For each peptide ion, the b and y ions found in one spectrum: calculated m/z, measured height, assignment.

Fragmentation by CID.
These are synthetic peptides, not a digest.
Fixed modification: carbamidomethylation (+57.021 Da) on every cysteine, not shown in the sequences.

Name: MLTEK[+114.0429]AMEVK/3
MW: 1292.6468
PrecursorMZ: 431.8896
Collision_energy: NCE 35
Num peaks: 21
147.113 3 y1
245.132 18 b2
246.181 19 y2
253.636 2 y4++
289.154 2 y5++
346.180 5 b3
359.184 8 b5++
375.224 11 y3
394.702 30 b6++
410.223 22 y6++
460.222 4 b7++
474.745 5 y7++
475.222 5 b4
506.264 28 y4
525.268 100 y8++
574.278 5 b9++
577.301 18 y5
581.810 67 y9++
717.360 1 b5
788.397 2 b6
819.439 3 y6

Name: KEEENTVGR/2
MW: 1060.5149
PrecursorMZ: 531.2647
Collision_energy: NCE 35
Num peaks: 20
175.119 19 y1
216.632 3 y4++
232.140 23 y2
258.145 5 b2
331.209 15 y3
366.164 12 b6++
387.187 24 b3
402.696 8 y7++
432.257 19 y4
444.209 8 b8++
467.217 8 y8++
516.230 33 b4
546.299 31 y5
630.273 3 b5
675.342 32 y6
731.321 19 b6
804.385 78 y7
830.389 9 b7
887.411 5 b8
933.427 100 y8

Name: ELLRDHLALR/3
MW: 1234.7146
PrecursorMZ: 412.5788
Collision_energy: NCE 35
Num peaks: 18
175.119 6 y1
236.666 13 y4++
243.134 3 b2
288.203 16 y2
305.195 42 y5++
359.240 100 y3
362.709 6 y6++
382.706 29 b6++
439.248 13 b7++
440.759 19 y7++
472.324 87 y4
474.767 6 b8++
497.301 45 y8++
531.309 6 b9++
553.843 10 y9++
609.383 23 y5
627.346 6 b5
764.405 10 b6

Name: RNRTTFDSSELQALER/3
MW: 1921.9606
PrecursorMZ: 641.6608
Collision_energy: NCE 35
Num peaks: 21
304.162 1 y2
388.712 2 b6++
417.246 2 y3
446.225 100 b7++
488.283 6 y4
489.741 3 b8++
533.257 2 b9++
597.779 10 b10++
616.341 8 y5
654.321 3 b11++
718.350 11 b12++
729.425 11 y6
753.868 12 b13++
810.410 5 b14++
858.468 4 y7
874.932 28 b15++
883.937 6 y15++
891.443 2 b7
945.500 4 y8
1032.532 41 y9
1147.559 1 y10

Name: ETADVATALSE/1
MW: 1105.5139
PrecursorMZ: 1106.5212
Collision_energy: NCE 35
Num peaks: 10
516.230 2 b5
520.261 4 y5
587.267 7 b6
591.298 9 y6
688.315 8 b7
690.367 2 y7
759.352 46 b8
805.394 1 y8
872.436 100 b9
959.468 44 b10